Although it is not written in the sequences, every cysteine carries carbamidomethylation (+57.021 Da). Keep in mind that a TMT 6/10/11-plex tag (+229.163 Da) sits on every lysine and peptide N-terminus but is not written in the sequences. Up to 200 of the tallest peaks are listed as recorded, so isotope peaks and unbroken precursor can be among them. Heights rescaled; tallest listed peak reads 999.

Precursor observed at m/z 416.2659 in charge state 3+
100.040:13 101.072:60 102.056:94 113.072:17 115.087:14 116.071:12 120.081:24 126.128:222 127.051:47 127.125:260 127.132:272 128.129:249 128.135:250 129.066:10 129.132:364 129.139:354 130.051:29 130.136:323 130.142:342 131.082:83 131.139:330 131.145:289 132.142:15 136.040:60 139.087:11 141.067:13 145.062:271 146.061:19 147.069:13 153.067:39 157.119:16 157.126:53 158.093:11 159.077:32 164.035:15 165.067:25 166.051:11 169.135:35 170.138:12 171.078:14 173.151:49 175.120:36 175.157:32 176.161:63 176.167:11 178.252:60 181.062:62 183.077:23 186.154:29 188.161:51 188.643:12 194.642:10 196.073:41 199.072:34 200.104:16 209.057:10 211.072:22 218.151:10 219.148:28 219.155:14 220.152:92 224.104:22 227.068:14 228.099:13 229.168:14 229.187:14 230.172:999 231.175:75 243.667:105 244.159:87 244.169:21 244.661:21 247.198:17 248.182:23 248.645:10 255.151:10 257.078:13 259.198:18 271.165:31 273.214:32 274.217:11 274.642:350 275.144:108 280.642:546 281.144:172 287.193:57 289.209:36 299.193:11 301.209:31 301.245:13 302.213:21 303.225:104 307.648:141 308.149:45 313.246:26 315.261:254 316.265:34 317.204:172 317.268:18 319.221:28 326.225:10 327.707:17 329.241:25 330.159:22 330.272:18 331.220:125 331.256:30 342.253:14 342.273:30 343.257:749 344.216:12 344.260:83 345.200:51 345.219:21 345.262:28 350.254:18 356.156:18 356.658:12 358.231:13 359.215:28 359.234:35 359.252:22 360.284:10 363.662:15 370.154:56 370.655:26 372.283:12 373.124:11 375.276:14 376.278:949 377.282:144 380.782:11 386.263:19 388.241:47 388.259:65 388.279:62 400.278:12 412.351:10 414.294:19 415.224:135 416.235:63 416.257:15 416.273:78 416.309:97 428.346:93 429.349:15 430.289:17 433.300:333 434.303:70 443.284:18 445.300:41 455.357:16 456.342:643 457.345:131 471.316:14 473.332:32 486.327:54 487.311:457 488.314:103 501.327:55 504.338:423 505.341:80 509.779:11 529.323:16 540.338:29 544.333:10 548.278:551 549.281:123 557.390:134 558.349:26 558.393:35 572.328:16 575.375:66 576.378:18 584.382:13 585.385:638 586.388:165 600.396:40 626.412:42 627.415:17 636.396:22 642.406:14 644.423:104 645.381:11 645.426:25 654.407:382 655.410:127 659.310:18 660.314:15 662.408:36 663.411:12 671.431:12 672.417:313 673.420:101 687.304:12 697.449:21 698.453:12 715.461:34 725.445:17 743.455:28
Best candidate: LLESAQK
Reliability: almost certain, 98%
Modifications: only the fixed ones | Formula: C50[13C]8H101N11[15N]2O16 | Precursor mass error: +4.8 ppm | Share of listed intensity explained: 63% | Bond coverage: 6 of 6 | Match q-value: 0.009 | Source protein: Glucose-1-phosphate thymidylyltransferase (Dhaf_4472, B8FWH6) | Residues: 266-272 | Species: Desulfitobacterium hafniense | Measured neutral mass: 1245.776 Da
Peak identities:
| m/z | ion |
|---|---|
| 230.172 | whole tag |
| 376.278 | y1+ |
| 343.257 | b1+ |
| 456.342 | b2+ |
| 585.385 | b3+ |
| 487.311 | y2-NH3+ |
| 504.338 | y2+ |
| 654.407 | b4-H2O+ |
| 129.132 | reporter |
| 129.139 | reporter |
| 130.142 | reporter |
| 131.139 | reporter |
| 130.136 | reporter |
| 672.417 | b4+ |
| 131.145 | reporter |
| 127.132 | reporter |
| 127.125 | reporter |
| 315.261 | a1+ |
| 128.135 | reporter |
| 128.129 | reporter |
| 126.128 | reporter |
| 586.388 | b3+ M+1 |
| 377.282 | y1+ M+1 |
| 557.390 | a3+ |
| 457.345 | b2+ M+1 |
| 655.410 | b4-H2O+ M+1 |
| 644.423 | a4+ |
| 488.314 | y2-NH3+ M+1 |
| 673.420 | b4+ M+1 |
| 102.056 | immonium E |
| 428.346 | a2+ |
| 244.159 | y2-NH3++ |
| 131.082 | internal SA-CO |
| 344.260 | b1+ M+1 |
| 505.341 | y2+ M+1 |
| 231.175 | whole tag M+1 |
| 575.375 | y3+ |
| 101.072 | immonium Q |
| 486.327 | y2-H2O+ |
| 662.408 | y4+ |
| 558.393 | a3+ M+1 |
| 715.461 | a5+ |
| 316.265 | a1+ M+1 |
| 159.077 | internal SA |
| 345.262 | b1+ M+2 |
| 743.455 | b5+ |
| 558.349 | y3-NH3+ |
| 645.426 | a4+ M+1 |
| 359.252 | y1-NH3+ |
| 244.661 | y2-NH3++ M+1 |
| 576.378 | y3+ M+1 |
| 725.445 | b5-H2O+ |
| 200.104 | internal AQ |
| 429.349 | a2+ M+1 |
| 132.142 | reporter M+1 |
| 141.067 | internal SA-H2O |
| 188.643 | y1++ |
| 663.411 | y4+ M+1 |
| 645.381 | y4-NH3+ |

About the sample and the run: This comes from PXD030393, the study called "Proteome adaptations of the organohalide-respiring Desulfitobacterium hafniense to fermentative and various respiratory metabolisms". Organism(s): Desulfitobacterium hafniense DCB-2. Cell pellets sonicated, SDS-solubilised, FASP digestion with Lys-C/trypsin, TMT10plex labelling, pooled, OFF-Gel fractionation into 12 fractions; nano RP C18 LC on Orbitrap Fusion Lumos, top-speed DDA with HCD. Sample conditions: strain: DCB-2; material: cells; extract: OFF-Gel peptide fraction; fraction: 07. Proteins were cut into peptides with trypsin. Run on Orbitrap Fusion Lumos, fragmented with HCD.